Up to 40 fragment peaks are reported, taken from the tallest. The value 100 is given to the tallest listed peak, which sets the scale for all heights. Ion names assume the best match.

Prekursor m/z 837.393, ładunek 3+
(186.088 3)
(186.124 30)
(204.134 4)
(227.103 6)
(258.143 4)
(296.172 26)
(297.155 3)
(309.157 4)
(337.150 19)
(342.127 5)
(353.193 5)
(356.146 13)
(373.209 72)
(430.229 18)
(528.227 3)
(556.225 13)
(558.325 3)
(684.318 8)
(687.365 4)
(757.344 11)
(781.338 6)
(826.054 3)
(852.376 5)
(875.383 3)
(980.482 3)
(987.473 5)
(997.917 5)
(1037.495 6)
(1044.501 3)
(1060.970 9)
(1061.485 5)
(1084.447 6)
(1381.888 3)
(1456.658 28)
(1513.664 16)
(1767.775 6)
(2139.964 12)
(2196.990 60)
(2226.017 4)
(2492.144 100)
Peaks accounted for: 186.09: b2 | 186.12: GK internal | 227.10: PE internal | 258.14: y2-18 | 296.17: b3-18 | 297.16: b3-17 | 342.13: PDE internal | 356.15: PEE internal | 373.21: y3 | 556.23: PEEEA internal | 558.33: y5 | 684.32: PEEEAK internal | 687.37: y6 | 757.34: y13^2+ | 781.34: b7-17 | 852.38: b8-17 | 987.47: y8 | 1044.50: y9 | 1060.97: b19-17^2+ | 1513.66: y13 | 2196.99: y19
Peptide: QGKPEEEAKPDEQGQD(cam)EGKPEK, very weak, 20% / QGKPEEEAKPDE(cam)QGQDEGKPEK, very weak, 5% / QGKPEEEAKPD(cam)EQGQDEGKPEK, very weak, 5%
The site of the modification is ambiguous.

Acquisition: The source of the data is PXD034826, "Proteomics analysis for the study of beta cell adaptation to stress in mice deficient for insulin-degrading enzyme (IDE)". Sample source (organism): Mus musculus. Conditions of this sample: strain: NOD; material: pancreatic islets. Digestion: trypsin. Mass spectrometer: timsTOF. Where isotope peaks gave a fragment's charge, it was converted to its singly charged m/z.